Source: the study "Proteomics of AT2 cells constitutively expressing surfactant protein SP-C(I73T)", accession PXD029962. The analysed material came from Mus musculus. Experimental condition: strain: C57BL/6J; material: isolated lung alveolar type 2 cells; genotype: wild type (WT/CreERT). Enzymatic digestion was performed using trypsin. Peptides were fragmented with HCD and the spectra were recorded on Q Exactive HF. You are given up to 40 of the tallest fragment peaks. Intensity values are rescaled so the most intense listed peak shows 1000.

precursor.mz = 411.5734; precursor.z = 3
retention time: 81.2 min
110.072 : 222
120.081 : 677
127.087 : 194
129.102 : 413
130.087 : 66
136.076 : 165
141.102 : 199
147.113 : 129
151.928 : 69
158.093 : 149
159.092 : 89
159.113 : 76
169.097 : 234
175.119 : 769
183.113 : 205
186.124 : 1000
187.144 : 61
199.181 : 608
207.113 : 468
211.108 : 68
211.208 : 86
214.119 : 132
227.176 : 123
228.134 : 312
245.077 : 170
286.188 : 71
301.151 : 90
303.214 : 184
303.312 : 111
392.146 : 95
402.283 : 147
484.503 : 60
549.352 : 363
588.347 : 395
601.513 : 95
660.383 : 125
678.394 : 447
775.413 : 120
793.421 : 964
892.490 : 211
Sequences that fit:
1. ILNVDEFVKR (0.99)
Modified residues: none
Error: +4.8 ppm
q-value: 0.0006
Taxon: Mus musculus
Measured neutral mass: 1231.698 Da
Order not shown by the fragments: none
What each peak is:
Imm-F	120.08
y1-NH3	158.09
y1	175.12
internal NV-CO	186.12
a2	199.18
internal NV	214.12
b2	227.18
internal LN	228.13
internal DE	245.08
y2-NH3	286.19
y2	303.21
internal DEF	392.15
y3	402.28
y4	549.35
y5-H2O	660.38
y5	678.39
y6-H2O	775.41
y6	793.42
y7	892.49